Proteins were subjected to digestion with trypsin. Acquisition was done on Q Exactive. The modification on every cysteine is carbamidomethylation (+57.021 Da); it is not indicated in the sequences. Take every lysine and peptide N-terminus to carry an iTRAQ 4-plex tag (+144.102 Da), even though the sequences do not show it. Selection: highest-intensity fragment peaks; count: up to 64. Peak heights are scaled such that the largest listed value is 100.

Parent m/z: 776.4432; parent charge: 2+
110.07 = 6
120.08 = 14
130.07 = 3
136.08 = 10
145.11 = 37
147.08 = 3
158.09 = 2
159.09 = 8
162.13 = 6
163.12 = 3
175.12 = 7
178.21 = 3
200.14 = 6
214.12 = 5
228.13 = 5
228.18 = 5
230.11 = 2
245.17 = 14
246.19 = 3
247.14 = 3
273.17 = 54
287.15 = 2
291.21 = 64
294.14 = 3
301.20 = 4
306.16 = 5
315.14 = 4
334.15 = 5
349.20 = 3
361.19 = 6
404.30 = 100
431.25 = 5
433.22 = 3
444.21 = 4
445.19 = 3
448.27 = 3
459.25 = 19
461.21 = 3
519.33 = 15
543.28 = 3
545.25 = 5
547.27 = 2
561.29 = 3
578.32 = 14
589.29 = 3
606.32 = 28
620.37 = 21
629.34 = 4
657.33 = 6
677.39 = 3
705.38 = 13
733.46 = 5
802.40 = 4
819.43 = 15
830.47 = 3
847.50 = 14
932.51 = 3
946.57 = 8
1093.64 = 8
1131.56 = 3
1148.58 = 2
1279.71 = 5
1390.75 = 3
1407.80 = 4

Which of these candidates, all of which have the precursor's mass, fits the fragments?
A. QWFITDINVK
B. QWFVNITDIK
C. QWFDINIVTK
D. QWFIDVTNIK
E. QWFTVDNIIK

Answer: B
Matches (b and y ions) = 7 for A, 16 for B, 7 for C, 9 for D and 9 for E.

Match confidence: very strong
Assignments:
291.21	y1
404.30	y2
519.33	y3
620.37	y4
733.46	y5
847.50	y6
946.57	y7
1093.64	y8
1279.71	y9
273.17	b1
459.25	b2
606.32	b3
705.38	b4
819.43	b5
932.51	b6
1148.58	b8
830.47	y6-NH3
589.29	b3-NH3
802.40	b5-NH3
1131.56	b8-NH3
245.17	a1
431.25	a2
578.32	a3
677.39	a4
200.14	internal NI-CO
214.12	internal VN
228.13	internal NI
247.14	internal FV
306.16	internal WF-CO
334.15	internal WF
361.19	internal FVN
433.22	internal WFV
444.21	internal NITD
547.27	internal WFVN
120.08	imm(F)
159.09	imm(W)
145.11	whole tag